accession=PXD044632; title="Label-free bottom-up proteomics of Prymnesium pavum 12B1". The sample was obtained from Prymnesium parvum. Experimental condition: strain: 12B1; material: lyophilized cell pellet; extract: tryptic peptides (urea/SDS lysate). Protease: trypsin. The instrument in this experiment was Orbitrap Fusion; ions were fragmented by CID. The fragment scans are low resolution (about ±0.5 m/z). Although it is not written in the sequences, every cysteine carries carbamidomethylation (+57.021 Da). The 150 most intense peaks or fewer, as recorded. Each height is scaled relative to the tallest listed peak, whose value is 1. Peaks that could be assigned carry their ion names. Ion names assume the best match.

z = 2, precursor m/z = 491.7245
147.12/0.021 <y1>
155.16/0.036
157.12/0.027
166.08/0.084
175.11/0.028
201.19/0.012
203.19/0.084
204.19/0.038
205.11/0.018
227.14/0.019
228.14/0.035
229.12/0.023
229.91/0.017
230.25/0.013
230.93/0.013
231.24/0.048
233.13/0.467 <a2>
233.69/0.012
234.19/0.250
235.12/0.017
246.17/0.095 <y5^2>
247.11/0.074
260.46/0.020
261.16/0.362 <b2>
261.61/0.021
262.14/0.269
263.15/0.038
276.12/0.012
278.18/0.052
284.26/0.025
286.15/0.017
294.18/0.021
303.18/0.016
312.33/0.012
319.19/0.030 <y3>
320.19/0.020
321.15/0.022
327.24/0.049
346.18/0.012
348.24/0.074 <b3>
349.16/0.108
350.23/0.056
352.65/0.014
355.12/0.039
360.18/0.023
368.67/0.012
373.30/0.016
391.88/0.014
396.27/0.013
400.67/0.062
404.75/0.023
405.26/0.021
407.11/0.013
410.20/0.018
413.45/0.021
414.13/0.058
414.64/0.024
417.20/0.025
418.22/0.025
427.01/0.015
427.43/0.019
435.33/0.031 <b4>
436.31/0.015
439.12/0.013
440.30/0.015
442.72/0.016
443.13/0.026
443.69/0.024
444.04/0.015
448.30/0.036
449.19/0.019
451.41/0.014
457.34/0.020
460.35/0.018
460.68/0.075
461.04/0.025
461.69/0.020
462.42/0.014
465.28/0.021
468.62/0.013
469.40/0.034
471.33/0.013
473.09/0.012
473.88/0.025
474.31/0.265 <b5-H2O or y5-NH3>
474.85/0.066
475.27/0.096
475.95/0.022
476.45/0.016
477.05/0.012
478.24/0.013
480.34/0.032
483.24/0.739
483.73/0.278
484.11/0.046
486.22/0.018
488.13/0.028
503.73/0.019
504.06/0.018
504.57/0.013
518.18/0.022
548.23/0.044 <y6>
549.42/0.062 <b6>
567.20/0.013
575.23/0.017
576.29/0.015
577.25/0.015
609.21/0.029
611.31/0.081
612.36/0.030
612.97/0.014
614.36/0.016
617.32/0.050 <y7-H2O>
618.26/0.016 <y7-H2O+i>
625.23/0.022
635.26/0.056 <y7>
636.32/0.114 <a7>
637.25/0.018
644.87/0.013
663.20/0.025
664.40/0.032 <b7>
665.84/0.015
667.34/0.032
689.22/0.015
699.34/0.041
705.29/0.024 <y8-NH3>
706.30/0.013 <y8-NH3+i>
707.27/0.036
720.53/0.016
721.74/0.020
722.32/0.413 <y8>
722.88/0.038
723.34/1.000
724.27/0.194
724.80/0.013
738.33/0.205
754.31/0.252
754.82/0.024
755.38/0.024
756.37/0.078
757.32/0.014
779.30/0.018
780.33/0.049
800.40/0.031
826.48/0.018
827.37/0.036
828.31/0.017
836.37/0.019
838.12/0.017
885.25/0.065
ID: FLSSGGDDGK
Reliability: 0.99
Other contenders: none
Modifications: none; Formula: C41H63N11O17; Mass error: -6.0 ppm; Bonds covered: 7 of 9; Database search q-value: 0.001; Protein: Uncharacterized protein (AB1Y20_021338, A0AB34JKZ6); Precursor neutral mass: 981.434 Da; Order taken from the database: F1-L2, D8-G9